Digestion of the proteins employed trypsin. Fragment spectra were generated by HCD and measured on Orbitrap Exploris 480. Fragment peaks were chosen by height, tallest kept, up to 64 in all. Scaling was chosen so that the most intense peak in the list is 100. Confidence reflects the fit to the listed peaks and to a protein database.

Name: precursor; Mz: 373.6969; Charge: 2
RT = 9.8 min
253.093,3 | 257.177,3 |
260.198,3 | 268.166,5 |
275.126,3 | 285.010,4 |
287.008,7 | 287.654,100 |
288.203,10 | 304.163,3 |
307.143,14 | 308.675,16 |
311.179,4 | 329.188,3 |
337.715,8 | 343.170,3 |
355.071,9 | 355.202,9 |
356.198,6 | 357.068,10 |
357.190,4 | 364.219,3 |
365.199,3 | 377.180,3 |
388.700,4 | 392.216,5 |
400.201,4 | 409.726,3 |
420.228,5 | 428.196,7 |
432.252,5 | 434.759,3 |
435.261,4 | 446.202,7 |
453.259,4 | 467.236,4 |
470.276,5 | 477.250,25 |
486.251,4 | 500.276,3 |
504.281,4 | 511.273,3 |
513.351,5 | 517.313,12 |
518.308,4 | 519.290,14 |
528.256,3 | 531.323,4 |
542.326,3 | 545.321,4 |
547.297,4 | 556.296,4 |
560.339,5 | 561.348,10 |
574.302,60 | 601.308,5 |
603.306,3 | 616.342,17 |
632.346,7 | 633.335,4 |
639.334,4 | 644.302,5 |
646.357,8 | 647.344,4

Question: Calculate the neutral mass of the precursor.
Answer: Using (m/z − 1.00728) × 2, the mass is 745.379 Da.

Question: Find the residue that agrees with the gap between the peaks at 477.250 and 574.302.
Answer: The gap comes to 97.052. The residue that fits is proline (P), residue mass 97.053.

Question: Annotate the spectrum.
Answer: {"268.166": "int(PGL)", "287.654": "y5(2+)", "307.143": "y2", "420.228": "y3", "428.196": "int(PGLC[+57.0215])", "477.250": "y4", "574.302": "y5"}

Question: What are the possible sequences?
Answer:
  ATPGLC[+57.0215]K - 90%

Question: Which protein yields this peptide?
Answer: Putative zinc-finger domain-containing protein (BHS09_32455, A0AAE6G813), residues 46 to 52; the same sequence is also encoded elsewhere (other genes: 1).

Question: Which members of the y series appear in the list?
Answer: y2, y3, y4 and y5.